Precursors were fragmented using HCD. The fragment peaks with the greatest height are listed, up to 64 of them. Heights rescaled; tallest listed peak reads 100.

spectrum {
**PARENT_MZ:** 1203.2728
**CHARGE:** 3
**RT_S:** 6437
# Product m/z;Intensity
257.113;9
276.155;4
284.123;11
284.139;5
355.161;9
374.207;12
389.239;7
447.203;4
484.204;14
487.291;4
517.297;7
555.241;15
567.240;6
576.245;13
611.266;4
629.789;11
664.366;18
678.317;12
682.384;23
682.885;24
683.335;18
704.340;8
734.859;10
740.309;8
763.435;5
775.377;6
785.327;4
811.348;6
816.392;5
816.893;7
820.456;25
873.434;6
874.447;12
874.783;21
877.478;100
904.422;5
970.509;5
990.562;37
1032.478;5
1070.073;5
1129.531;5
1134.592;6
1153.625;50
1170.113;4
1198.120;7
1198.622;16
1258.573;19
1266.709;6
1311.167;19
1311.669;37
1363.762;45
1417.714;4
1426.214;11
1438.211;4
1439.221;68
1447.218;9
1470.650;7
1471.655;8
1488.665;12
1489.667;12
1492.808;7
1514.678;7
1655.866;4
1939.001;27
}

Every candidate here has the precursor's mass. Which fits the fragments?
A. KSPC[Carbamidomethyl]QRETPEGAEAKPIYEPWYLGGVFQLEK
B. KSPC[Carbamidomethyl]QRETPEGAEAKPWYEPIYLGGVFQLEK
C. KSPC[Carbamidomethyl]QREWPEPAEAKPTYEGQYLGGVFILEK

KSPC[Carbamidomethyl]QRETPEGAEAKPWYEPIYLGGVFQLEK, listed as B. Matched b and y ion counts: 14 for A, 18 for B and 4 for C.

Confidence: 99%
Ion assignments:
| m/z | ion |
|---|---|
| 276.155 | y2 |
| 284.123 | int PEG |
| 284.139 | int PW |
| 355.161 | int PEGA |
| 374.207 | int PIY |
| 389.239 | y3 |
| 447.203 | int PWY |
| 484.204 | int PEGAE |
| 487.291 | int PIYL |
| 517.297 | y4 |
| 555.241 | int PEGAEA |
| 576.245 | int PWYE |
| 664.366 | y5 |
| 682.384 | y12^2 |
| 682.885 | y12^2 M+1 |
| 763.435 | y6 |
| 820.456 | y7 |
| 877.478 | y8 |
| 990.562 | y9 |
| 1153.625 | y10 |
| 1198.120 | y21^2 |
| 1198.622 | y21^2 M+1 |
| 1266.709 | y11 |
| 1311.167 | y23^2 |
| 1311.669 | y23^2 M+1 |
| 1363.762 | y12 |
| 1426.214 | y25^2 |
| 1492.808 | y13 |
| 1655.866 | y14 |
| 1939.001 | y16 |